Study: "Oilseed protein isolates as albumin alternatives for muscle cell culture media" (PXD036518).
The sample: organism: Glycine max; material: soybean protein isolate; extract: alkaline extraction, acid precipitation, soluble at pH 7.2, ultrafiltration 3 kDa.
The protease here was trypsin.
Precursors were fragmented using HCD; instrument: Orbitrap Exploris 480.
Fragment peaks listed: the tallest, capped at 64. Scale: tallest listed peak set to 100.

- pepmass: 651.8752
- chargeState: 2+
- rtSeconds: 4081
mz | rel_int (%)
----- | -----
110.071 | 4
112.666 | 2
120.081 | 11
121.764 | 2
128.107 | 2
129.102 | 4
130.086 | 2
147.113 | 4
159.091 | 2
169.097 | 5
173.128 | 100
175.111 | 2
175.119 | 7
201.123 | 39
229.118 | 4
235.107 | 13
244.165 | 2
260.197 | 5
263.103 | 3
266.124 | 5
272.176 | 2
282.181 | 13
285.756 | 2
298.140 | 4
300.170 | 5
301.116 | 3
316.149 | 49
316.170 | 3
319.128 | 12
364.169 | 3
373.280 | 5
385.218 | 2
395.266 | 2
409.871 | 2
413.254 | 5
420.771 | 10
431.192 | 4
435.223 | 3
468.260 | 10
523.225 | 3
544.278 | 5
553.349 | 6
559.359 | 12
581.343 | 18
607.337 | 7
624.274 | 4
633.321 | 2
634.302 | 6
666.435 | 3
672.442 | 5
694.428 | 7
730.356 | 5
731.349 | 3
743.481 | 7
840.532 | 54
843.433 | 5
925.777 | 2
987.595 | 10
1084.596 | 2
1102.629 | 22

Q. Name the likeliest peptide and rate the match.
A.
1) SLDFPALWLLK | 0.99

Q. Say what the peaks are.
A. 147.113 is y1, 260.197 is y2, 373.280 is y3, 559.359 is y4, 672.442 is y5, 743.481 is y6, 840.532 is y7, 420.771 is y7 2+, 987.595 is y8, 1102.629 is y9, 201.123 is b2, 316.149 is b3, 129.102 is y1-H2O, 130.086 is y1-NH3, 298.140 is b3-H2O, 173.128 is a2, 169.097 is int. PA, 229.118 is int. LD, 235.107 is int. DF-CO, 263.103 is int. DF, 272.176 is int. LW-CO, 282.181 is int. PAL, 300.170 is int. LW, 413.254 is int. LWL, 431.192 is int. DFPA, 468.260 is int. PALW, 581.343 is int. PALWL, 694.428 is int. PALWLL, 120.081 is imm. F, 159.091 is imm. W

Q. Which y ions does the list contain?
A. y1, y2, y3, y4, y5, y6, y7, y8 and y9.

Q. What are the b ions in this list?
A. b2 and b3.

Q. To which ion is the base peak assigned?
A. For m/z 173.128, the assignment is a2: the first 2 residues (SL), charge 1+, minus CO.